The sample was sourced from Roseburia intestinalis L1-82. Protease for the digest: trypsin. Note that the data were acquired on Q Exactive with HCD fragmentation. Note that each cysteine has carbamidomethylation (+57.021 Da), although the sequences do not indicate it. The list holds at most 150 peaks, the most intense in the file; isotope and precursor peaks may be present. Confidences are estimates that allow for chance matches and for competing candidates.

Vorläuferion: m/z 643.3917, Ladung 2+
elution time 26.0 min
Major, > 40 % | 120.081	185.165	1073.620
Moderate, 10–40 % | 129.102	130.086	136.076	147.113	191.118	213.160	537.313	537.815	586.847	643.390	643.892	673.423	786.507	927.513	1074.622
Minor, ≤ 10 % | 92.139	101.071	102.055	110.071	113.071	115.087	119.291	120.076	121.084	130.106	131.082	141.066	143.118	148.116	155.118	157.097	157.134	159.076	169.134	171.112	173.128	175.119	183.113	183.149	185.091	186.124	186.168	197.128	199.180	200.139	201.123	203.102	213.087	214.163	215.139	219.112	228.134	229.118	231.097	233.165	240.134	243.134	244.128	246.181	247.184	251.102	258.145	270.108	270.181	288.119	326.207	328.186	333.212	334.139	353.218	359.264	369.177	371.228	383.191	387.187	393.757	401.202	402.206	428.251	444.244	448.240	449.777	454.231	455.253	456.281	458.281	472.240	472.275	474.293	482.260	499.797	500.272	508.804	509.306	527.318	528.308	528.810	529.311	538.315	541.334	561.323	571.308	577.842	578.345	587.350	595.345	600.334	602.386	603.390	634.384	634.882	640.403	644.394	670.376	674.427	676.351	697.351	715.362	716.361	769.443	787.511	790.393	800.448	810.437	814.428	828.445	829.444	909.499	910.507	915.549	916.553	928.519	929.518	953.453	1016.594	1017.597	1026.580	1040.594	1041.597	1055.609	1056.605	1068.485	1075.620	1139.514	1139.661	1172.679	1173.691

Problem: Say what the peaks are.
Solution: imm E 102.055, y1-H2O 129.102, y1-NH3 130.086, y1-H2O M+1 130.106, int. GT-CO 131.082, int. GT-H2O 141.066, y1 147.113, y1 M+1 148.116, int. VG 157.097, int. GT 159.076, a2 185.165, a2 M+1 186.168, int. AK 200.139, int. DI-CO 201.123, int. TE-CO 203.102, int. TE-H2O 213.087, b2 213.160, b2 M+1 214.163, int. EL-CO 215.139, int. DI 229.118, int. TE 231.097, int. VGT-H2O 240.134, int. EL 243.134, int. KD 244.128, y2 246.181, y2 M+1 247.184, int. VGT 258.145, int. GTE-H2O 270.108, b3 270.181, int. GTE 288.119, int. DIV 328.186, b4-H2O 353.218, y3 359.264, b4 371.228, int. VGTE 387.187, y7^2 393.757, int. GTEL 401.202, int. GTEL M+1 402.206, int. LAKD 428.251, b9-H2O^2 455.253, y4-H2O 456.281, y8^2 458.281, a5 472.275, y4 474.293, b5-H2O 482.260, y9-H2O^2 499.797, b5 500.272, y9^2 508.804, y9^2 M+1 509.306, y10-H2O^2 528.308, y10-H2O^2 M+1 528.810, y10-H2O^2 M+2 529.311, y10^2 537.313, y10^2 M+1 537.815, y10^2 M+2 538.315, y11-H2O^2 577.842, y11-H2O^2 M+1 578.345, y11^2 586.847, y11^2 M+1 587.350, b6-H2O 595.345, y5 602.386, y5 M+1 603.390, p-H2O^2 634.384, p-H2O^2 M+1 634.882, p^2 643.390, p^2 M+1 643.892, p^2 M+2 644.394, y6 673.423, y6 M+1 674.427, y7 786.507, y7 M+1 787.511, b9-H2O 909.499, b9-H2O M+1 910.507, y8 915.549, y8 M+1 916.553, b9 927.513, b9 M+1 928.519, b9 M+2 929.518, y9 1016.594, y9 M+1 1017.597, b10 1040.594, b10 M+1 1041.597, y10-H2O 1055.609, y10-H2O M+1 1056.605, y10 1073.620, y10 M+1 1074.622, y10 M+2 1075.620, b11 1139.661, y11 1172.679, y11 M+1 1173.691

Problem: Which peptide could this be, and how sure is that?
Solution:
1. IVGTELAKDIVK, probability 0.99